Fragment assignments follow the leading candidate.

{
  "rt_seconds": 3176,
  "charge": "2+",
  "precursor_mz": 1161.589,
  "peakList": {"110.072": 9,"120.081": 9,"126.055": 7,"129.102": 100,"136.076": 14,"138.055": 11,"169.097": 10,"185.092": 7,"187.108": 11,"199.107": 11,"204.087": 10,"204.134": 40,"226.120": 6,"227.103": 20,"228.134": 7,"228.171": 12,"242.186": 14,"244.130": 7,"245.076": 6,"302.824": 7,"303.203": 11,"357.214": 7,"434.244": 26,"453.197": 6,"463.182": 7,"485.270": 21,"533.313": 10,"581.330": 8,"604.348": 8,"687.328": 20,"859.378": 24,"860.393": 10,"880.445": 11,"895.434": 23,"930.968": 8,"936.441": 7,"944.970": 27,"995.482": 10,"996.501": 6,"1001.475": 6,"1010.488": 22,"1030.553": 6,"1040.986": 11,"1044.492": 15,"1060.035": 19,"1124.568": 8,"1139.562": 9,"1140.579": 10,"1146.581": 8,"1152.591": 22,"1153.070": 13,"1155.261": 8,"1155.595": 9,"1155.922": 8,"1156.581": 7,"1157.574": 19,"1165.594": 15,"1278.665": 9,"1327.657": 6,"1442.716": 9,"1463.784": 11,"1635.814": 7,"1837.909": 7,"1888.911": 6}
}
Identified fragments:
- y2, 204.134
- y3, 303.203
- y4, 434.244
- y5, 533.313
- y6, 604.348
- y8, 880.445
- y9, 995.482
- y11, 1165.594
- y12, 1278.665
- y14, 1463.784
- y16, 1635.814
- y18, 1837.909
- y21^2, 1040.986
- b2, 242.186
- b5, 485.270
- b7, 687.328
- b9, 859.378
- b11, 1044.492
- b12, 1157.574
- b15, 1442.716
- b18^2, 895.434
- b19, 1888.911
- b19^2, 944.970
- b20^2, 1010.488
- b21^2, 1060.035
- y2-NH3, 187.108
- b12-H2O, 1139.562
- b19-NH3^2, 936.441
- b20-H2O^2, 1001.475
- precursor-H2O^2, 1152.591
- precursor-NH3^2, 1153.070
- internal-VK, 228.171
- internal-DE, 245.076
- internal-DEFA, 463.182
- immonium F, 120.081
Proposed peptide: LKAGDSDGDGKIGIDEFAVMVKG 0.99
Calculated monoisotopic mass: 2321.1573 Da | Backbone bonds with an ion: 13 of 22 | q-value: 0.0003

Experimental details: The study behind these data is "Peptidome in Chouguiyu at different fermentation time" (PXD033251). The sample originates from Siniperca chuatsi. Experimental condition: material: fermented fish (Chouguiyu); treatment: spontaneous fermentation; time: 8 days fermentation; extract: peptide extract (0.01 M HCl, ethanol deproteinised). The spectra come from peptides that were not subjected to protease digestion. Spectra were acquired by HCD fragmentation; the instrument was Q Exactive HF.